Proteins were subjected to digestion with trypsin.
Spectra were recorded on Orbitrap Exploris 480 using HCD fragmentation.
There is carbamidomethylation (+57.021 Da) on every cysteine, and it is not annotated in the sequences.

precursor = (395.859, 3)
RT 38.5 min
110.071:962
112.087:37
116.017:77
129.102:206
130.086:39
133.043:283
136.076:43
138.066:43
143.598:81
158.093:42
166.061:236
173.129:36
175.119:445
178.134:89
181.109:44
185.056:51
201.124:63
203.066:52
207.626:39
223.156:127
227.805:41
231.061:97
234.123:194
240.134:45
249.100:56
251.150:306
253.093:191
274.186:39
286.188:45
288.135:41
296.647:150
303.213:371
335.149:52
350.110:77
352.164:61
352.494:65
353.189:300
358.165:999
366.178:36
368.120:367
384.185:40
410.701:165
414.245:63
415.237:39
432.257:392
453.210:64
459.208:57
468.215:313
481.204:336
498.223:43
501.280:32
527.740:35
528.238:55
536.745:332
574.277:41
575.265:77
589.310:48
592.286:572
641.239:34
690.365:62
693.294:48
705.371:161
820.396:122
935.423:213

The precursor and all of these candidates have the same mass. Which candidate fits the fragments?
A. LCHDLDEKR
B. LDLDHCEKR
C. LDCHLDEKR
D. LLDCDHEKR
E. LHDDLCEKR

Chosen: E (LHDDLCEKR).

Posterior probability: 99%
Peaks accounted for: 175.119 [y1] | 303.213 [y2] | 432.257 [y3] | 592.286 [y4] | 296.647 [y4^2] | 705.371 [y5] | 353.189 [y5^2] | 820.396 [y6] | 410.701 [y6^2] | 935.423 [y7] | 468.215 [y7^2] | 536.745 [y8^2] | 358.165 [y8^3] | 251.150 [b2] | 366.178 [b3] | 481.204 [b4] | 158.093 [y1-NH3] | 286.188 [y2-NH3] | 143.598 [y2-NH3^2] | 414.245 [y3-H2O] | 207.626 [y3-H2O^2] | 574.277 [y4-H2O] | 575.265 [y4-NH3] | 288.135 [y4-NH3^2] | 459.208 [y7-H2O^2] | 527.740 [y8-H2O^2] | 223.156 [a2] | 453.210 [a4] | 203.066 [int DD-CO] | 231.061 [int DD] | 253.093 [int HD] | 368.120 [int HDD] | 110.071 [imm(H)] | 112.087 [imm(R-NH3)] | 133.043 [imm(C(cam))]